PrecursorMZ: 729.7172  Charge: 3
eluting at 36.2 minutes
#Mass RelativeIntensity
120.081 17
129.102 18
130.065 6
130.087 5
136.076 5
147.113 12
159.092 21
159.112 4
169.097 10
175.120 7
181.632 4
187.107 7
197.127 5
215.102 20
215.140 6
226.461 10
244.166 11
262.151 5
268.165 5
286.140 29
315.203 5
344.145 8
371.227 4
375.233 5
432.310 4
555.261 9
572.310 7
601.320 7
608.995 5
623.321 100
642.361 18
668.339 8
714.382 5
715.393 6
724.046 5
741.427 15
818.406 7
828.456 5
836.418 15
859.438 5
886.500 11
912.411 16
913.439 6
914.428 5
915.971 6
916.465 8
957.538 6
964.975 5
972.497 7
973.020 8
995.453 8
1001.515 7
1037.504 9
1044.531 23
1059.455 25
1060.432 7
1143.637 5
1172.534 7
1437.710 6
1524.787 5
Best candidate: ARSDVLVSTDWAESNLKAPK
Certainty: 90%
Not ruled out: none in contention
Mods: none | Chemical formula: C95H155N27O32 | Monoisotopic mass: 2186.1331 Da | Precursor mass error: -1.5 ppm | Share of listed intensity explained: 27% | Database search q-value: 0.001 | Residues the ladder does not order: A1-L6, T9-D10, E13-K17
Matched peaks: 147.113 [y1+ +K], 244.166 [y2+ +P], 315.203 [y3+ +A], 886.500 [y8+], 957.538 [y9+ +A], 572.310 [y10++ +W], 642.361 [b6+], 741.427 [b7+ +V], 828.456 [b8+ +S], 1044.531 [b10+ +TD], 972.497 [b18++], 129.102 [y1-H2O+], 130.087 [y1-NH3+], 724.046 [precursor-NH3+++], 159.092 [Imm-W]

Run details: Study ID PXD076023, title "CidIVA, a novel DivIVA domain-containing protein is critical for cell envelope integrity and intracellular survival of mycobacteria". Conditions of this sample: organism: Mycobacterium smegmatis; material: cell lysate immunoprecipitate; treatment: anti-FLAG pull-down; time: 12 h growth. Enzyme: trypsin. Fragment spectra were generated by HCD and measured on orbitrap.